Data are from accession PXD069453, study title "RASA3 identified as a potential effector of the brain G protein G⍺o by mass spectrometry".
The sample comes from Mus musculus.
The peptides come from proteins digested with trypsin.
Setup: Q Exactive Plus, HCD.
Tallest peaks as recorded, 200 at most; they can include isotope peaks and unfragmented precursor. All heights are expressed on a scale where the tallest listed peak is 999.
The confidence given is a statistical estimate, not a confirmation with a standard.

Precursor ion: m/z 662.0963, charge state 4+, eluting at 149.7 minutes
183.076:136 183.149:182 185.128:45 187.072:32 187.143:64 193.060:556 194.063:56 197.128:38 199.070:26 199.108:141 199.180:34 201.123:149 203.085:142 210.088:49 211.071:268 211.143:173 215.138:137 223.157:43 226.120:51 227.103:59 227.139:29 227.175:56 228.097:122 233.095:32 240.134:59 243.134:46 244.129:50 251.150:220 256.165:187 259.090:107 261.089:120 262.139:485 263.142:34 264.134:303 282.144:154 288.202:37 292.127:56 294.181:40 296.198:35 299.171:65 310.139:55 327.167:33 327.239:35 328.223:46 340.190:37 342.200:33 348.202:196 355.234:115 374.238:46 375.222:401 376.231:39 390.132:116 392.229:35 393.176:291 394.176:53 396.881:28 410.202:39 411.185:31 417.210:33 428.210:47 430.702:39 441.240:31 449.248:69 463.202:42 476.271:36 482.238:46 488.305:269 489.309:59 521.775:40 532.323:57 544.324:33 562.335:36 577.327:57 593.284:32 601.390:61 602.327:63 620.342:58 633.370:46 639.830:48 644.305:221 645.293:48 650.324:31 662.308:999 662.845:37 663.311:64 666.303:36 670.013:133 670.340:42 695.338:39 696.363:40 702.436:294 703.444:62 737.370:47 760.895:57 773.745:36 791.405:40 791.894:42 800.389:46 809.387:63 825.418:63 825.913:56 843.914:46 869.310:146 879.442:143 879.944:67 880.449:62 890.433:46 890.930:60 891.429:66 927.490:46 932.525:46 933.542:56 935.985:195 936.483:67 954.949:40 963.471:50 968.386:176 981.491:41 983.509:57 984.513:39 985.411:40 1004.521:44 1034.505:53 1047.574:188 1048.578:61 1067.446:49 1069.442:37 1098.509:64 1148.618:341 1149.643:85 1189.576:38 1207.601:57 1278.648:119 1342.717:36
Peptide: (ac)-QGVTPLHLASQEGHTDMVTLLLDK, probability 75%
Fragment ions:
210.088: b2-H2O
211.071: b2-NH3
228.097: b2
244.129: y2-H2O
262.139: y2
263.142: y2 isotope
299.171: a3
310.139: b3-NH3
327.167: b3
328.223: internal-TLL
342.200: internal-LLD
348.202: internal-PLH
375.222: y3
410.202: b4-H2O
411.185: b4-NH3
428.210: b4
449.248: internal-TPLH
488.305: y4
489.309: y4 isotope
532.323: internal-PLHLA
601.390: y5
620.342: b6-H2O
670.013: y18+++
702.436: y6
703.444: y6 isotope
773.745: y21+++
791.405: y14-H2O++
791.894: y14-NH3++
800.389: y14++
843.914: y15++
879.442: y16++
879.944: y16++ isotope
880.449: y16++ 2nd isotope
935.985: y17++
936.483: y17++ isotope
963.471: b18-H2O++
1004.521: y18++
1047.574: y9
1048.578: y9 isotope
1148.618: y10
1342.717: y12